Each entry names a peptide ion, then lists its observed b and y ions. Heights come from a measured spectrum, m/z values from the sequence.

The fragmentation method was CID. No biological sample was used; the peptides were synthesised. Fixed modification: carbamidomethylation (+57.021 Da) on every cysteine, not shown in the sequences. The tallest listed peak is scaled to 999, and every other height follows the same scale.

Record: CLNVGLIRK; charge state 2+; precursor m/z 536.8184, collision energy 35
274.122 259 b2
303.214 130 y2
343.240 19 y6++
388.165 462 b3
400.261 185 y7++
416.298 166 y3
456.803 92 y8++
463.766 111 b8++
487.233 296 b4
529.382 111 y4
544.255 19 b5
586.404 999 y5
657.339 74 b6
685.472 333 y6
770.423 55 b7
799.515 814 y7
912.599 19 y8
926.524 148 b8

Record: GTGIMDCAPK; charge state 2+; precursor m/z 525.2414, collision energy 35
159.076 20 b2
216.098 20 b3
244.166 120 y2
315.203 40 y3
329.182 200 b4
361.154 30 y6++
417.696 30 y7++
446.207 160 y8++
460.222 80 b5
475.233 80 y4
496.731 40 y9++
575.249 40 b6
590.260 290 y5
721.301 999 y6
735.280 30 b7
806.317 110 b8
834.385 60 y7
891.406 210 y8
903.370 30 b9

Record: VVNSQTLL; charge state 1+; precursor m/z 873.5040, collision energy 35
313.187 44 b3
400.219 22 b4
474.292 22 y4
528.278 244 b5
561.324 44 y5
629.325 377 b6
675.367 78 y6
742.409 999 b7

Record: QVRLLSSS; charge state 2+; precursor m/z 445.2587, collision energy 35
193.082 500 y2
228.134 330 b2
280.114 420 y3
305.705 60 b5++
331.695 130 y6++
349.221 130 b6++
381.229 40 y7++
384.235 999 b3
393.198 959 y4
497.319 100 b4
506.282 70 y5
610.404 999 b5
662.383 729 y6
697.436 639 b6
761.452 20 y7
784.468 220 b7